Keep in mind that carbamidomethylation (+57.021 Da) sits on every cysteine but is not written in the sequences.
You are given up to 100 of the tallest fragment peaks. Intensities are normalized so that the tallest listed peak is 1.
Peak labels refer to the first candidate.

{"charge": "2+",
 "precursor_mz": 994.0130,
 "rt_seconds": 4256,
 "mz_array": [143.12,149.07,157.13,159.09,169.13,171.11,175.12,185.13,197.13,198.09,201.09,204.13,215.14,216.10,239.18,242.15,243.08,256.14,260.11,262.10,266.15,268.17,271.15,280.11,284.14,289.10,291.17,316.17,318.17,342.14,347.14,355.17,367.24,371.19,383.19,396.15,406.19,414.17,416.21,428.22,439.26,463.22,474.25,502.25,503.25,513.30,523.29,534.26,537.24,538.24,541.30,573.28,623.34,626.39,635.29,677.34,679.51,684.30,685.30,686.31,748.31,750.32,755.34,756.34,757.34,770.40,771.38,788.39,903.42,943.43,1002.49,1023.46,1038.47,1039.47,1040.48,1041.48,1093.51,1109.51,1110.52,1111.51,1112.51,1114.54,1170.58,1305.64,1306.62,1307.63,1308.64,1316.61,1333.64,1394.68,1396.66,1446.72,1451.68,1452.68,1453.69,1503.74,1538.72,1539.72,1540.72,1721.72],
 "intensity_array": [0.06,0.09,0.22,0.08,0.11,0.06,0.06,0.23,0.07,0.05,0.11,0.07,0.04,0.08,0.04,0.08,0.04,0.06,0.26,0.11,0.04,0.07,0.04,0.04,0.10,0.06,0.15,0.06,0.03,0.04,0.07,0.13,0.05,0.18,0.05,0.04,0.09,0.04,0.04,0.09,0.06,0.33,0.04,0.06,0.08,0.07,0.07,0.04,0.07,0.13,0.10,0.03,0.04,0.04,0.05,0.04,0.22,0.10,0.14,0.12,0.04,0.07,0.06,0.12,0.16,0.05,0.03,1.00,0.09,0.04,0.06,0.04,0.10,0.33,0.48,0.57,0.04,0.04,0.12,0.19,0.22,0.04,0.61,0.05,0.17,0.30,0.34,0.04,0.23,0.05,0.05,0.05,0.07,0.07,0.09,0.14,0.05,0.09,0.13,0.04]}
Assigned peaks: {"y(1)": 175.12, "y(4)": 463.22, "y(7)": 788.39, "y(8)": 903.42, "y(9)": 1002.49, "y(11)": 1170.58, "y(12)": 1333.64, "y(13)": 1446.72, "y(14)": 1503.74, "b(2)": 171.11, "b(3)": 242.15, "b(4)": 371.19, "b(6)": 541.30, "y(12)-NH3": 1316.61, "b(6)-H2O": 523.29, "a(2)": 143.12, "a(6)": 513.30, "internal PAV": 268.17, "internal PAVD": 383.19}
Putative peptide: GIAELGIYPAVDPLDSNSR
Assignment confidence: high, 99%
Not ruled out: -
Modified residues: none | Elemental formula: C87H139N23O30 | Monoisotopic mass: 1986.0058 Da | Matched intensity: 29% | Backbone bonds with an ion: 12 of 18 | Taxon: Elysia crispata

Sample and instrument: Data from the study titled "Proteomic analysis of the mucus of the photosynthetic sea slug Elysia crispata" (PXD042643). Origin (species): Elysia crispata. Mucus extracted in Tris/urea/SDS buffer, reduced, alkylated, acetone-precipitated; SDS-PAGE, in-gel trypsin digestion; nanoLC (EASY-Spray C18, 120 min gradient) on Q Exactive Orbitrap MS/MS. The digestion used trypsin. The mass spectrometer used was Q Exactive, with HCD as the fragmentation method.